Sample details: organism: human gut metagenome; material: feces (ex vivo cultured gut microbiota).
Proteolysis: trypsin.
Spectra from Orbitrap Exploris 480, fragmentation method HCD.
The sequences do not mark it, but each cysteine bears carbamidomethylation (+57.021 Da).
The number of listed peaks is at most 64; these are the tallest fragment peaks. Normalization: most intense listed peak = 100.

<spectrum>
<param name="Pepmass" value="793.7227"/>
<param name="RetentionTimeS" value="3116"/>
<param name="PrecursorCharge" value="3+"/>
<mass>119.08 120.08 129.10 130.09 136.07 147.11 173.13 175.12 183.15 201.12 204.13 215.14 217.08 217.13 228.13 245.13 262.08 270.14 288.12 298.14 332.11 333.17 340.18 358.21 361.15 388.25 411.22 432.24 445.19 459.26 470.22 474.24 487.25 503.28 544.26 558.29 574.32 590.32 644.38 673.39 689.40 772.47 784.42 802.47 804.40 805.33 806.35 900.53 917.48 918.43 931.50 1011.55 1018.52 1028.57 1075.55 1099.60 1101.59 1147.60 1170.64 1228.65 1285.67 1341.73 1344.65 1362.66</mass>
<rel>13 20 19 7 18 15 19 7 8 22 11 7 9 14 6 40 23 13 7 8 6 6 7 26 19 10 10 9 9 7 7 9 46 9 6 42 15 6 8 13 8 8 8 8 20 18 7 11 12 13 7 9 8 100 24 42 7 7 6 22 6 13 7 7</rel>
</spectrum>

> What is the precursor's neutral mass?
2378.146 Da, i.e. (m/z − 1.00728) × 3.

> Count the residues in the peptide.
It contains 23 residues.

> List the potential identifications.
TCVITDDIVDTAGTLCNAAGALK
P(correct): 99%

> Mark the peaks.
129.10,y1-H2O
130.09,y1-NH3
147.11,y1
262.08,b2
288.12,int(DTA)
332.11,int(TDD)
361.15,b3
388.25,y4
445.19,int(ITDD)
474.24,b4
804.40,y8
805.33,b7
917.48,y9
918.43,b8
1018.52,y10
1075.55,y11
1344.65,y14-H2O
1362.66,y14